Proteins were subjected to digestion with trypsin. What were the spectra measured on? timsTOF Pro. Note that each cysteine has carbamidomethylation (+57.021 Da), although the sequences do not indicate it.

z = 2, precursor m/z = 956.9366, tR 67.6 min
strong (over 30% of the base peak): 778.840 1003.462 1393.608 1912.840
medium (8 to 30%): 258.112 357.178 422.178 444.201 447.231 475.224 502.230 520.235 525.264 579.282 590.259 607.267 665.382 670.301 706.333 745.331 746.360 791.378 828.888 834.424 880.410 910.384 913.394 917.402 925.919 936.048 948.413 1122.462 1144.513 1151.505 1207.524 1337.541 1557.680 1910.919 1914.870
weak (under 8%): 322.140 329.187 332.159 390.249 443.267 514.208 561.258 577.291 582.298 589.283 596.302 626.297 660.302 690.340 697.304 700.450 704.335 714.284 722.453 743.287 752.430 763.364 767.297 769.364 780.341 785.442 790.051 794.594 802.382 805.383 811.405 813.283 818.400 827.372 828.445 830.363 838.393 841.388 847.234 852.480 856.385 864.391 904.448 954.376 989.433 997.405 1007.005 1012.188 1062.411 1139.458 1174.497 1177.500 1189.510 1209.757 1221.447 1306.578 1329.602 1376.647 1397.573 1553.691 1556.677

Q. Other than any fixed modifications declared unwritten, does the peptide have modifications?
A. Affirmative: oxidation on M9.

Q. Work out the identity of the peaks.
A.
447.231: y3 +NWK
704.335: y5 +WA
791.378: y6 +S
1003.462: y8 +PD
502.230: y8(2+)
1207.524: y10 +GM[Oxidation]
1306.578: y11 +V
1393.608: y12 +S
697.304: y12(2+)
1556.677: y13 +Y
778.840: y13(2+)
258.112: b3 +EGA
357.178: b4 +V
520.235: b5 +Y
607.267: b6 +S
706.333: b7 +V
763.364: b8 +G
910.384: b9 +M[Oxidation]
1122.462: b11 +PD
1189.510: y10-H2O
745.331: b8-H2O
989.433: b10-H2O
948.413: parent-NH3(2+)
1912.840: parent
1557.680: y13 M+1

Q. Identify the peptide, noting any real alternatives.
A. EGAVYSVGM[Oxidation]PDSWANWK - 98%